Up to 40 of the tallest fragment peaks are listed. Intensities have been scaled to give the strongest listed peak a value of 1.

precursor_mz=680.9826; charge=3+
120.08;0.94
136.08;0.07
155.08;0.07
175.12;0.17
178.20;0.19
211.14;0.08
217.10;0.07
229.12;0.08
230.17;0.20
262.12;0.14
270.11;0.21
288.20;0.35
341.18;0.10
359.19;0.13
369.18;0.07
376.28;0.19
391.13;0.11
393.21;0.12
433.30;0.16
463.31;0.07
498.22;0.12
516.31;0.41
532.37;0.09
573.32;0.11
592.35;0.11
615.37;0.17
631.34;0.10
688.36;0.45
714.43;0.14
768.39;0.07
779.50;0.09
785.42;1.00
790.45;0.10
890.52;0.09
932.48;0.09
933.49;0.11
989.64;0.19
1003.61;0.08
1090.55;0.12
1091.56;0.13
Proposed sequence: FNAENM(ox)EVSAFPGDVEIR, probability 99%
Observed mass: 2039.926 Da
Peak annotations:
  120.08 imm(F)
  155.08 internal PG
  175.12 y1+
  229.12 internal EV
  262.12 b2+
  270.11 internal PGD
  288.20 y2+
  369.18 internal PGDV
  391.13 internal ENM(ox)
  393.21 y7++
  498.22 internal PGDVE
  516.31 y4+
  631.34 y5+
  688.36 y6+
  768.39 y7-NH3+
  785.42 y7+
  932.48 y8+
  1090.55 y10+
  1091.56 y10+ M+1

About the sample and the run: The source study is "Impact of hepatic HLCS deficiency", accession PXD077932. Sample organism: Mus musculus. The proteins underwent trypsin digestion. The fragmentation method was HCD, and the measurements were made on Orbitrap Fusion Lumos.